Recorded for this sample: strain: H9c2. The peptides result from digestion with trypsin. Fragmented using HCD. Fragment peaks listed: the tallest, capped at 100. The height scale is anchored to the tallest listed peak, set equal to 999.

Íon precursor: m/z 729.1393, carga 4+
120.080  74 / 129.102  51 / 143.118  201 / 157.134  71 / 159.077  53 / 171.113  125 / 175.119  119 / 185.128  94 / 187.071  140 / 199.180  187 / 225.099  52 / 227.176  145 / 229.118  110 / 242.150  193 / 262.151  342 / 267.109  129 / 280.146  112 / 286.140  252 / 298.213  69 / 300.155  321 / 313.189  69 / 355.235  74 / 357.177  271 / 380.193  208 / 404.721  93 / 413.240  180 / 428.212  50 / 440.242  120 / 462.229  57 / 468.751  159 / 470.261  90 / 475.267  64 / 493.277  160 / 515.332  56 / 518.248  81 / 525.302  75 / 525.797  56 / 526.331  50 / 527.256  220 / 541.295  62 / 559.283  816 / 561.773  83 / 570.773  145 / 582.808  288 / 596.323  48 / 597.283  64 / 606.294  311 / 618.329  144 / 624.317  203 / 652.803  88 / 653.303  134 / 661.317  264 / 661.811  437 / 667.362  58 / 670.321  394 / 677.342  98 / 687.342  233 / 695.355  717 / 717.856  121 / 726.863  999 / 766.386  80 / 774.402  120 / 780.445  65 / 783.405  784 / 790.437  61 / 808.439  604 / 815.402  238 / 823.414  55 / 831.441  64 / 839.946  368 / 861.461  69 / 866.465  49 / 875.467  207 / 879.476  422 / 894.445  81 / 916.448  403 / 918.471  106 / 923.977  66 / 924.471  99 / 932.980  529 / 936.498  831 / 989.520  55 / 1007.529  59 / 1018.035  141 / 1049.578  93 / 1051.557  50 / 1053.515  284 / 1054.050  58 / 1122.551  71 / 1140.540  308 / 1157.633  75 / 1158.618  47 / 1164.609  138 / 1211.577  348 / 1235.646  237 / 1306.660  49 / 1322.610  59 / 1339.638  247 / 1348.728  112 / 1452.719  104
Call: EHLLMALAGIDALLIQASHTQQPAESR
Posterior probability: 98%
Molecular formula: C126H209N37O40S
Theoretical neutral mass: 2912.5178 Da
Matched intensity: 91%
Bond coverage: 24 of 26
Precursor neutral mass: 2912.528 Da
Residues the ladder does not order: E1-H2, A24-E25
Marked peaks:
* 726.86 = y13^2+
* 936.50 = b9
* 559.28 = y5
* 783.41 = y14^2+
* 695.36 = b6
* 808.44 = b7
* 932.98 = y17^2+
* 661.81 = y12-17^2+
* 879.48 = b8
* 916.45 = y8
* 670.32 = y12^2+
* 839.95 = y15^2+
* 1211.58 = y11
* 262.15 = y2
* 300.16 = internal-IDA
* 606.29 = y11^2+
* 1140.54 = y10
* 582.81 = b11^2+
* 1053.52 = y9
* 357.18 = internal-AGID
* 661.32 = y12-18^2+
* 286.14 = internal-GID
* 1339.64 = y12
* 815.40 = y7
* 1235.65 = b12
* 687.34 = y6
* 527.26 = y9^2+
* 380.19 = b3
* 875.47 = y16^2+
* 624.32 = b5
* 143.12 = internal-GI-28
* 242.15 = internal-IQ
* 199.18 = internal-LL-28
* 413.24 = internal-IDAL
* 493.28 = b4
* 468.75 = b9^2+
* 227.18 = internal-LL
* 570.77 = y10^2+
* 618.33 = b12^2+
* 1018.04 = y19^2+
* 187.07 = internal-DA
* 1164.61 = b11
* 267.11 = b2
* 171.11 = internal-GI
* 717.86 = y13-18^2+
* 440.24 = b8^2+
* 774.40 = y14-18^2+
* 175.12 = y1
* 1348.73 = b13
* 280.15 = y5^2+
* 229.12 = internal-ID
* 1452.72 = y13
* 924.47 = y17-17^2+
* 677.34 = b6-18
* 185.13 = internal-AL
* 404.72 = b7^2+
* 1049.58 = b10
* 561.77 = y10-18^2+
* 518.25 = y9-18^2+
* 355.24 = internal-LIQ
* 157.13 = internal-AL-28
* 861.46 = b8-18
* 298.21 = internal-ALL
* 313.19 = internal-IQA
* 923.98 = y17-18^2+
* 780.45 = a7
* 597.28 = y11-18^2+
* 475.27 = b4-18
* 831.44 = y15-17^2+
* 1322.61 = y12-17
* 667.36 = a6
* 462.23 = y4
* 989.52 = y18^2+
* 159.08 = internal-AS
* 225.10 = internal-SH
* 866.47 = y16-18^2+
* 596.32 = a5